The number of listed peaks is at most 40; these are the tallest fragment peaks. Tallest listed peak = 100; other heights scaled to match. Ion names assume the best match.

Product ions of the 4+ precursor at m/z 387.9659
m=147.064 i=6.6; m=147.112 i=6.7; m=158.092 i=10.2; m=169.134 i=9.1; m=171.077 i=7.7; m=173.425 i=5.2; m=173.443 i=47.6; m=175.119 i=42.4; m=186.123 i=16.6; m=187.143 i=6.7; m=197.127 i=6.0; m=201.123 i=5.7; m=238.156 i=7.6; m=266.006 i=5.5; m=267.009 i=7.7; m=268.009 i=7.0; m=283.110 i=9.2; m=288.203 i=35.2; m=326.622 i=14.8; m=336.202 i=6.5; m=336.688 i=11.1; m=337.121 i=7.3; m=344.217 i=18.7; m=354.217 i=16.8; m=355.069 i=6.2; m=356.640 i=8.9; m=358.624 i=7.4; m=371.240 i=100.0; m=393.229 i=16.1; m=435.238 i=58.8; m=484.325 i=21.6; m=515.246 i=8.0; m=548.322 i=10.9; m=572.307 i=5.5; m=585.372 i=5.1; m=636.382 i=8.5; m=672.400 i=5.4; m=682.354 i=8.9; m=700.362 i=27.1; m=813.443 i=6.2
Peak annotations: 175.119: y1, 288.203: y2, 435.238: y3, 548.322: y4, 186.123: b2, 572.307: b5, 700.362: b7, 813.443: b8, 158.092: y1-NH3, 371.240: y3-CH4SO, 484.325: y4-CH4SO, 585.372: y5-CH4SO, 672.400: y6-CH4SO
Candidate sequences:
- GKKEEGAISTIM(ox)LR	firm, 99%
Precursor error: +0.2 ppm | Explained intensity: 55% | Source protein: Ribonuclease R (rnr, Q185A2) | Protein positions: 517-530 | Species: Clostridioides difficile | Measured neutral mass: 1547.834 Da | Order not fixed by the main ion series: G1-K2, K3-E5, G6-A7, S9-T10

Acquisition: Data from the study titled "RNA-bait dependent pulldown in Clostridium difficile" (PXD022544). The sample was sourced from Clostridioides difficile 630. The sample: strain: 630; material: cell lysate; extract: RNA-bait pull-down eluate (streptavidin beads). Proteolysis: trypsin. Note that the data were acquired on Orbitrap Fusion with HCD fragmentation.